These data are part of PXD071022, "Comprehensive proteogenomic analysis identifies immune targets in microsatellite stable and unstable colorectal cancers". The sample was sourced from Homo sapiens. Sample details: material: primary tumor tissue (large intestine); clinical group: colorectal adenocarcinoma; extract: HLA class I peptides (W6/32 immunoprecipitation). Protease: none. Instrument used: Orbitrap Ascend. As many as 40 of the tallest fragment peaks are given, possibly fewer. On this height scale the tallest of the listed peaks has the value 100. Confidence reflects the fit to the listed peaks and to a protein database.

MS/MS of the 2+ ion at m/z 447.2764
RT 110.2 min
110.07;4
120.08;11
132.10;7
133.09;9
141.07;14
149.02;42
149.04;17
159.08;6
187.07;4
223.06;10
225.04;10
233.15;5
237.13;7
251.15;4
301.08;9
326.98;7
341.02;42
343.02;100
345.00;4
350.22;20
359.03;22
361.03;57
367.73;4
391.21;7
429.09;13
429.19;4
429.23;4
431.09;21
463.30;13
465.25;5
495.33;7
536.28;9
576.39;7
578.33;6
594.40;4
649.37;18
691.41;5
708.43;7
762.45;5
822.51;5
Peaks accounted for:
| m/z | ion |
|---|---|
| 132.10 | y1 +L |
| 495.33 | y4 +HLL |
| 594.40 | y5 +V |
| 822.51 | y7 +DI |
| 187.07 | b2 +AD |
| 536.28 | b5 +IVH |
| 649.37 | b6 +L |
| 762.45 | b7 +L |
| 159.08 | a2 |
| 110.07 | Imm-H |
Putative peptide: ADIVHLLL
Reliability: good
Error: +0.0 ppm | Matched intensity: 13% | Cleavages seen: 7 of 7 | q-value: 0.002 | Protein match: Kinase D-interacting substrate of 220 kDa (KIDINS220, Q9ULH0) | Protein positions: 150-157 | Organism: Homo sapiens | Observed mass: 892.538 Da